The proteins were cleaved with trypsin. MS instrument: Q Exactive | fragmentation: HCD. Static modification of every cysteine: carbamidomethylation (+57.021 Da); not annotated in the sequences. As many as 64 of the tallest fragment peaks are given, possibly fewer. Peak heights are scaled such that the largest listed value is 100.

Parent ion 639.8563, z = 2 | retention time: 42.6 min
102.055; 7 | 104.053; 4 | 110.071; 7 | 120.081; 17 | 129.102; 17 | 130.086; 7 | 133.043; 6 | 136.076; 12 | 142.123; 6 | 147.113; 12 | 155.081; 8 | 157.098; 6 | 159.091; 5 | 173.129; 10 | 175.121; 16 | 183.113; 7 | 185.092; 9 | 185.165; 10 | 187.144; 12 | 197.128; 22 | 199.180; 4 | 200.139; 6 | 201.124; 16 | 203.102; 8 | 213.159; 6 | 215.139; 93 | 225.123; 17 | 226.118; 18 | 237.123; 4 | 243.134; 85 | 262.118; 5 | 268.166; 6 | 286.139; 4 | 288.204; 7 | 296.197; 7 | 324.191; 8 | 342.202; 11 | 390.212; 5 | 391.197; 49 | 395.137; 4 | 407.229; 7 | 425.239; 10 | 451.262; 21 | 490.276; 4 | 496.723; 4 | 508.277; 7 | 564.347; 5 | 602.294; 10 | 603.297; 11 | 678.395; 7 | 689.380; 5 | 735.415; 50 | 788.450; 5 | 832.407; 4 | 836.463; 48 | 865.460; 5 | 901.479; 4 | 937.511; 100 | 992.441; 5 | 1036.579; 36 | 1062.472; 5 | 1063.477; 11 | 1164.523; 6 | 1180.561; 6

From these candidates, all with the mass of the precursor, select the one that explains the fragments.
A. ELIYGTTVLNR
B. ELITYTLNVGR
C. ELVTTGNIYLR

Candidate C.

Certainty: very high
What each peak is:
175.12 y(1)
288.20 y(2)
451.26 y(3)
564.35 y(4)
678.40 y(5)
735.42 y(6)
836.46 y(7)
937.51 y(8)
1036.58 y(9)
243.13 b(2)
342.20 b(3)
225.12 b(2)-H2O
324.19 b(3)-H2O
425.24 b(4)-H2O
102.06 a(1)
215.14 a(2)
173.13 internal-VT-CO
183.11 internal-VT-H2O
185.09 internal-TT-H2O
185.17 internal-LV-CO
201.12 internal-VT
203.10 internal-TT
213.16 internal-LV
391.20 internal-NIY
136.08 Imm-Y